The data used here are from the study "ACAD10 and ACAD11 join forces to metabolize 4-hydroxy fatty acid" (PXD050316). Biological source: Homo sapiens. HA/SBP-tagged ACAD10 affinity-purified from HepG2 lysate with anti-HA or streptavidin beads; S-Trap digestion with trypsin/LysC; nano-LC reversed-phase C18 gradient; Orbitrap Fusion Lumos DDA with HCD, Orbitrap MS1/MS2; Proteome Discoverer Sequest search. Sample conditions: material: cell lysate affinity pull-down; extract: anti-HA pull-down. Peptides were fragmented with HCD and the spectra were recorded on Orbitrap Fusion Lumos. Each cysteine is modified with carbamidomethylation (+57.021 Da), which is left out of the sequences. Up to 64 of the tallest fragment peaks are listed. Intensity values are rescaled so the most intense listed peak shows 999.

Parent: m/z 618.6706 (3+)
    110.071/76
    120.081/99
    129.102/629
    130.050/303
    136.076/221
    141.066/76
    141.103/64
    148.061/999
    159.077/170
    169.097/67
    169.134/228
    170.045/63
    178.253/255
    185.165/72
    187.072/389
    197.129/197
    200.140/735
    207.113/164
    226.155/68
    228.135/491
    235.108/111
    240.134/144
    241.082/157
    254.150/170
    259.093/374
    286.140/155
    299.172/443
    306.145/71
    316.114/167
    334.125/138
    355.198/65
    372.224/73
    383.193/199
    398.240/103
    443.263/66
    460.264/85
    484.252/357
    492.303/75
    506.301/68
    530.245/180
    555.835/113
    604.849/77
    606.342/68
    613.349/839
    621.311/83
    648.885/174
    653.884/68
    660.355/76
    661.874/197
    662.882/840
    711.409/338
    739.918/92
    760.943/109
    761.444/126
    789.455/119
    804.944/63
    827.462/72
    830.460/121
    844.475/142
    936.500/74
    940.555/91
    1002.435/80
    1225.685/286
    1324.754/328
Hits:
1. GDIVKRTGAIVDVPVGEE (near certain, 99%)
Calculated monoisotopic mass: 1852.9894 Da; Cleavages seen: 9 of 17; Observed mass: 1852.990 Da
Peaks accounted for:
y1-H2O+: 130.050
int(TG-H2O): 141.066
y1+: 148.061
int(TG): 159.077
int(VP-CO): 169.134
int(GE): 187.072
int(VP): 197.129
int(PVG): 254.150
y2-H2O+: 259.093
b3+: 286.140
y3-H2O+: 316.114
y3+: 334.125
int(PVGE): 383.193
b10++: 506.301
y5+: 530.245
b11++: 555.835
b12++: 613.349
b13-H2O++: 653.884
b13++: 662.882
b14++: 711.409
b15++: 760.943
b15++ iso1: 761.444
b16++: 789.455
b12+: 1225.685
b13+: 1324.754